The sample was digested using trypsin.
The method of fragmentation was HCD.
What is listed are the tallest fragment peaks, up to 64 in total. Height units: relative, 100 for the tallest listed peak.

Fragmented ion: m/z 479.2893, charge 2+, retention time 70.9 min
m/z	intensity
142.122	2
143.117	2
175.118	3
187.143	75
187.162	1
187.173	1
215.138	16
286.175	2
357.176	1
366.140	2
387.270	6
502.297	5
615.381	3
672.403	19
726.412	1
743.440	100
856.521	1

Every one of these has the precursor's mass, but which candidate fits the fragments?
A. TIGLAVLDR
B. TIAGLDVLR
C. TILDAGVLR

Pick B, TIAGLDVLR. How many b and y ions does each candidate match? 5 for A, 9 for B and 5 for C.

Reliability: very high, 99%
Assignments: 175.118 = y1; 387.270 = y3; 502.297 = y4; 615.381 = y5; 672.403 = y6; 743.440 = y7; 856.521 = y8; 215.138 = b2; 286.175 = b3; 726.412 = y7-17; 187.143 = a2; 357.176 = AGLD internal